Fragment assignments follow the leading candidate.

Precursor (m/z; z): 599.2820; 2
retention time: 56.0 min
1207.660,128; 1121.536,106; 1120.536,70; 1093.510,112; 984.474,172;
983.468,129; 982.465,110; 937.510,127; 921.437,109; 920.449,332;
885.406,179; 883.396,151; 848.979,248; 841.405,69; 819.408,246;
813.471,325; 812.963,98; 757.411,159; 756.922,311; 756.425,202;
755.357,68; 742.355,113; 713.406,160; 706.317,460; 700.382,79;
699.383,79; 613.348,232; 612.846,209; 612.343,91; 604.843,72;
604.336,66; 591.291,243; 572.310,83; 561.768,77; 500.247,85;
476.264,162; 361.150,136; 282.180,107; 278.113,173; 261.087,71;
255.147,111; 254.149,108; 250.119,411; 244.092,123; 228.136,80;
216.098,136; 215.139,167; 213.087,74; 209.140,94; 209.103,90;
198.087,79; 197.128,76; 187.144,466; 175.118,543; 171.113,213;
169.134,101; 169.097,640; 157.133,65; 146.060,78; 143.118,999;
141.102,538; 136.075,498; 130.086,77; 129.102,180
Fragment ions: 136.08 [immonium Y]; 175.12 [y1]; 250.12 [a2]; 261.09 [b2-NH3]; 278.11 [b2]; 361.15 [b3-H2O]; 476.26 [y4]; 591.29 [y5]; 706.32 [y6]; 819.41 [y7]; 920.45 [y8]
Proposed peptide: NYTIN(deam)DVMAR 0.99
Mods: deamidation on N5 | Formula: C50H80N14O18S | Calculated monoisotopic mass: 1196.5496 Da | Precursor error: -0.1 ppm | Bond coverage: 6 of 9 | Protein: Leucine--tRNA ligase (leuS, Q1LJ30) | Location: 61-70 | Neutral mass: 1196.549 Da

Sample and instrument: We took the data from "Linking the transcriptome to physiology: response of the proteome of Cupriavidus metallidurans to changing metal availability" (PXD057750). The biological source of the sample is Cupriavidus metallidurans CH34. Sample conditions: medium: Tris-buffered mineral salt medium with sodium gluconate. Protease for the digest: trypsin. Tandem mass spectra were obtained on Orbitrap Exploris 480 by means of HCD fragmentation.